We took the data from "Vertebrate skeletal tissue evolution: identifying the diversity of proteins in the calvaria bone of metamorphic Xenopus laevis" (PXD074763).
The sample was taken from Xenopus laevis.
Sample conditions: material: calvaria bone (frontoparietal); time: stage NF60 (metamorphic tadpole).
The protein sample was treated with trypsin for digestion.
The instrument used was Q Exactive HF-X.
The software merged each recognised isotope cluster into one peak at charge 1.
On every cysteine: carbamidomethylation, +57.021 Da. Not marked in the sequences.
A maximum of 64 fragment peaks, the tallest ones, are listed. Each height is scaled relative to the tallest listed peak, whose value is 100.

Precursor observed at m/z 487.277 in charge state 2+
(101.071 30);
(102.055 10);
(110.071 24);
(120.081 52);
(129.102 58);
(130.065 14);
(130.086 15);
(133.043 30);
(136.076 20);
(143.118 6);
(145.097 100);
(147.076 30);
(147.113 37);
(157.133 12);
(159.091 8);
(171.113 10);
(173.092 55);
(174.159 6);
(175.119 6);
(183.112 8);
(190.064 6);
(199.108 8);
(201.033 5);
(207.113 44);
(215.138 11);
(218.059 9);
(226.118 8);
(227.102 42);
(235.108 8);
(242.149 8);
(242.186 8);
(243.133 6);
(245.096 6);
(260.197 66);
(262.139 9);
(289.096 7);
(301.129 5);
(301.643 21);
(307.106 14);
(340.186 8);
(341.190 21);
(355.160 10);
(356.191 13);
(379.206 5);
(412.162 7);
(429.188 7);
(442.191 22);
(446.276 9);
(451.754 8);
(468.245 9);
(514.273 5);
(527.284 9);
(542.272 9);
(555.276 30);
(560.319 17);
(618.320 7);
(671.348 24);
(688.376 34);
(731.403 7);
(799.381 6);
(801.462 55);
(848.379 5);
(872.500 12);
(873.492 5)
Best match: TALQNWLK (prob. 99%)
Formula: C45H72N12O12 | Intensity explained: 48% | Bonds covered: 7 of 7 | Observed mass: 972.539 Da
Peak labels:
- 145.097: a2
- 260.197: y2
- 129.102: y1-H2O
- 173.092: b2
- 801.462: y6
- 147.113: y1
- 688.376: y5
- 101.071: Q immonium
- 671.348: y5-NH3
- 560.319: y4
- 130.086: y1-NH3
- 356.191: int. LQN
- 872.500: y7
- 542.272: int. LQNW
- 446.276: y3
- 242.186: y2-H2O
- 159.091: W immonium
- 429.188: int. QNW